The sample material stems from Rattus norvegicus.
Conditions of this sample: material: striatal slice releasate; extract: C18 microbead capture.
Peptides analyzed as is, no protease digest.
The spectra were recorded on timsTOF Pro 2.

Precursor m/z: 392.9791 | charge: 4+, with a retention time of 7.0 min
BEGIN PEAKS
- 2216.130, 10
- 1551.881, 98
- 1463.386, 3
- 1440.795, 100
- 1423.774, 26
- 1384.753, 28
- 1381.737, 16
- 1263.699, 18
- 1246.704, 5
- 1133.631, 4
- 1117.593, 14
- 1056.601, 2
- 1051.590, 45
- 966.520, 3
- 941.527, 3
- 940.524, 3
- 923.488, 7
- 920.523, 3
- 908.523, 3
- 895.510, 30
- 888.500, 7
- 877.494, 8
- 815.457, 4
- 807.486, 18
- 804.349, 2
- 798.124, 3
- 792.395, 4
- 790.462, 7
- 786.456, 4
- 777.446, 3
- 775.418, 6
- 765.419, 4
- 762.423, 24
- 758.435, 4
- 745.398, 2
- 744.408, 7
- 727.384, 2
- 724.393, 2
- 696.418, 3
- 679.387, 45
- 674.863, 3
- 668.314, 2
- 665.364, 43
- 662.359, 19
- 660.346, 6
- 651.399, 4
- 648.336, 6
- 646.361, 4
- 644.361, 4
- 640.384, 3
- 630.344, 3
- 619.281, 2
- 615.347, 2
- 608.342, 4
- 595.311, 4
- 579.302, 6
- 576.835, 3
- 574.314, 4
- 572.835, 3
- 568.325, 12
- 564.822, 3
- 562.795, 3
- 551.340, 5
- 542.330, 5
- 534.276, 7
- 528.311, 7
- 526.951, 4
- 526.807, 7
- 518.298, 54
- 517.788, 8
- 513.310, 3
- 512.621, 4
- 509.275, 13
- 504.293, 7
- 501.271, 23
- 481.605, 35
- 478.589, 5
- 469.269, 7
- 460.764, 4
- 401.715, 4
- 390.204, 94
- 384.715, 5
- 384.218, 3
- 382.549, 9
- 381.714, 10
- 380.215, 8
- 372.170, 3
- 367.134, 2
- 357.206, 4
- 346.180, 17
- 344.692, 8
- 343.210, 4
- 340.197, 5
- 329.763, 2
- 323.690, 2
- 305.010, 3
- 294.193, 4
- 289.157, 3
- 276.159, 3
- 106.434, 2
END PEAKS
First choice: KHRKEKPFKTGRG
Chance of being right: 99%
Molecular formula: C69H117N25O17
Calculated mass: 1567.9059 Da
Explained intensity: 51%
Cleavages seen: 8 of 12
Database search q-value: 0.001
Protein's organism: Rattus norvegicus
Precursor neutral mass: 1567.887 Da
Order not fixed by the main ion series: H2-R3, K4-E5, G11-G13
Assigned peaks:
289.16 → y3
340.20 → b5++
381.71 → y7++
390.20 → y4
501.27 → y5-NH3
517.79 → b8-NH3++
518.30 → y5
542.33 → internal RKEK
574.31 → y10++
648.34 → y6-NH3
651.40 → a5
662.36 → b5-NH3
665.36 → y6
679.39 → b5
744.41 → y7-H2O
745.40 → y7-NH3
762.42 → y7
790.46 → b6-NH3
807.49 → b6
1051.59 → b8
1263.70 → b10-NH3
1423.77 → y12-NH3
1440.80 → y12